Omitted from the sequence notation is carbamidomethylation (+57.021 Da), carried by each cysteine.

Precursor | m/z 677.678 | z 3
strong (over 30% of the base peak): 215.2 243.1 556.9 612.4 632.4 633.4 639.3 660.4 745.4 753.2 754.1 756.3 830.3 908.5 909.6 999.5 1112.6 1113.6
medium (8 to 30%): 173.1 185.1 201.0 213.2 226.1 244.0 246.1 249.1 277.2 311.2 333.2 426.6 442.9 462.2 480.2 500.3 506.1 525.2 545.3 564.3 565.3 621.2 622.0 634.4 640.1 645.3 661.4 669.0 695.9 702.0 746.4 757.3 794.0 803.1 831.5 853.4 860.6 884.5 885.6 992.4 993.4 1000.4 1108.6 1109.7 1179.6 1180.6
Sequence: M[+15.9949]TFENNVASLYLSGIEVK
P(correct): 99%
Calculated monoisotopic mass: 2030.0030 Da
Cleavages seen: 10 of 17
Observed mass: 2030.012 Da
Residues whose order the peaks leave open: M1-T2, F3-E4, N6-V7, S9-L10, G14-E16, V17-K18
Assignments:
- y(8), 908.5
- b(5), 639.3
- y(6), 632.4
- y(7), 745.4
- b(16)-H2O++, 884.5
- y(5), 545.3
- b(5)-H2O, 621.2
- y(10), 1108.6
- y(11), 1179.6
- y(10) 13C, 1109.7
- y(2), 246.1
- b(9)-H2O, 992.4
- b(4), 525.2
- y(11) 13C, 1180.6
- b(2), 249.1

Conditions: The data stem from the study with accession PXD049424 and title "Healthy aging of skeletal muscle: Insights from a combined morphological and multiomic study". The sample was prepared from Homo sapiens. Recorded for this sample: material: skeletal muscle biopsy; clinical group: healthy (no neuromuscular disorder); extract: whole tissue protein lysate, tryptic digest. Digest: trypsin. Measured on Orbitrap Fusion Lumos (HCD). Fragment masses are of low resolution, good to about 0.5 m/z.